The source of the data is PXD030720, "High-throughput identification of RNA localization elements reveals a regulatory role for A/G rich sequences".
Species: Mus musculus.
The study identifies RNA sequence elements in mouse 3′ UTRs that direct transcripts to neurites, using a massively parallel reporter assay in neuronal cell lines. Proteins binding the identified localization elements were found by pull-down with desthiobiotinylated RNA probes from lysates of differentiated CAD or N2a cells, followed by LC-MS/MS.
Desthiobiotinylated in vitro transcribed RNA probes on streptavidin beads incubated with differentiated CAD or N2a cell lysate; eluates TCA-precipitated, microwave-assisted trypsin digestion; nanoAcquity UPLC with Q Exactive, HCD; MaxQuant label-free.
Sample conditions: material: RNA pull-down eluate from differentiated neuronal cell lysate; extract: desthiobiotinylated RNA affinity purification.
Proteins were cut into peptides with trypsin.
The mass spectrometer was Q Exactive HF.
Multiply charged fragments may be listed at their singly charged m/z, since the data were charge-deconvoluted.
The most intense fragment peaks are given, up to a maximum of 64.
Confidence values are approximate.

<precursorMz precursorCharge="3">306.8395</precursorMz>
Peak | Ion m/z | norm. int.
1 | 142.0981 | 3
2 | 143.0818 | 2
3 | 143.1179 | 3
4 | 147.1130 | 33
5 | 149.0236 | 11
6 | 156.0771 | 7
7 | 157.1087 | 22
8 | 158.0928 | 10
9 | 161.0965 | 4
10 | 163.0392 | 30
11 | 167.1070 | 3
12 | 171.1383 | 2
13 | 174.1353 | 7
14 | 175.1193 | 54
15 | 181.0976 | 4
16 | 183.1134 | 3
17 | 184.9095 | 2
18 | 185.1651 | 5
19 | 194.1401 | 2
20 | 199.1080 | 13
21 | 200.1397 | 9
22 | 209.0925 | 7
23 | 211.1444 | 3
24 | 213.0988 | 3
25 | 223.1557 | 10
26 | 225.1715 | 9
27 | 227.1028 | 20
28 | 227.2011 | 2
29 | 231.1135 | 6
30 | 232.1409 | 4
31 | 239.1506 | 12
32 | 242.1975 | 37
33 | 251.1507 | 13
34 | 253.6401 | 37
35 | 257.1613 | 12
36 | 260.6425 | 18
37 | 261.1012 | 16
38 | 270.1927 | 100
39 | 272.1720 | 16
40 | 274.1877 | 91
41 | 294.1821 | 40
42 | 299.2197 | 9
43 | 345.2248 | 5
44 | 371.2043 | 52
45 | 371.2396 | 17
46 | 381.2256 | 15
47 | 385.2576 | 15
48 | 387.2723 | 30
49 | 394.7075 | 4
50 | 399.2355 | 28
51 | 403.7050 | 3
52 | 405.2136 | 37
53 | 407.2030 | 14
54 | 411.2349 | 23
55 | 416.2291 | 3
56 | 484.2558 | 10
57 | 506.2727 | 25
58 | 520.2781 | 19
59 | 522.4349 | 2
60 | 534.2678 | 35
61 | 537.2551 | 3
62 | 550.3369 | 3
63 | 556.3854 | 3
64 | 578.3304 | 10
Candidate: RLEPEFK, leaning, 80%
Interpreted peaks:
- 147.11: y1+
- 242.20: a2+
- 260.64: y4++
- 270.19: b2+
- 294.18: y2+
- 371.24: a3+
- 381.23: b3-H2O+
- 399.24: b3+
- 405.21: y3-H2O+
- 520.28: y4+